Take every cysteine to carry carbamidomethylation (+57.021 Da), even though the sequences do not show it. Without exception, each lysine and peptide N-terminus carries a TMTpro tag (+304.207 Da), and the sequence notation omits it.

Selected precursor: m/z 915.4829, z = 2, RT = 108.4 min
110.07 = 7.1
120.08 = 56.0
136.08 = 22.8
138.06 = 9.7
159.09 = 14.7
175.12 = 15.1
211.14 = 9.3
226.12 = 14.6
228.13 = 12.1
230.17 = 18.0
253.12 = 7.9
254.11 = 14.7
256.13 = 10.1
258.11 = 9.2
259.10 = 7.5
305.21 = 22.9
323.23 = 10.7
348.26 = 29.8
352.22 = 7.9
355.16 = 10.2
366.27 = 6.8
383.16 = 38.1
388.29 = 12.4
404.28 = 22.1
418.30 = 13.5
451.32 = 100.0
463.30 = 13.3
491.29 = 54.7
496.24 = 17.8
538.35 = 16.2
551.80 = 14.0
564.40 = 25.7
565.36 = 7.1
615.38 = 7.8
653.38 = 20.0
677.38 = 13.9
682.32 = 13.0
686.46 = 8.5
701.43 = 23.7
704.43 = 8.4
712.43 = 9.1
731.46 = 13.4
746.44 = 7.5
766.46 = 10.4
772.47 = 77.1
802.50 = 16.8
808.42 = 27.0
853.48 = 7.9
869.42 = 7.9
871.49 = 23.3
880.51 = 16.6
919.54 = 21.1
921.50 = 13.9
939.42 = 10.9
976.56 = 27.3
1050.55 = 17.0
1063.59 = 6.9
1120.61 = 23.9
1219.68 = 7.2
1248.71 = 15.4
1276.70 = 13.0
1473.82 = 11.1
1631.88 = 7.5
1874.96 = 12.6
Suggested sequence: WPLAFGSGVGLGMAY - 99%
Theoretical neutral mass: 1828.9507 Da; Error: +0.3 ppm; Bonds covered: 10 of 14; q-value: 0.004; Taxon: Rattus norvegicus; Termini: one end was not made by the enzyme
Fragment annotation: 120.08 = imm F; 136.08 = imm Y; 159.09 = imm W; 228.13 = int. GLG; 253.12 = y2; 305.21 = whole tag; 463.30 = a1; 491.29 = b1; 701.43 = b3; 772.47 = b4; 919.54 = b5; 976.56 = b6; 1063.59 = b7; 1120.61 = b8; 1219.68 = b9; 1248.71 = a10; 1276.70 = b10

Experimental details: The sample analysed here came from Rattus norvegicus. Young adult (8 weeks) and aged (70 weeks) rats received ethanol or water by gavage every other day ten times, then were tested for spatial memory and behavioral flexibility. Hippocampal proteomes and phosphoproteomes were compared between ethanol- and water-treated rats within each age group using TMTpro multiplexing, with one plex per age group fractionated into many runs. Peptides were generated by digestion with trypsin. MS used: Q Exactive HF.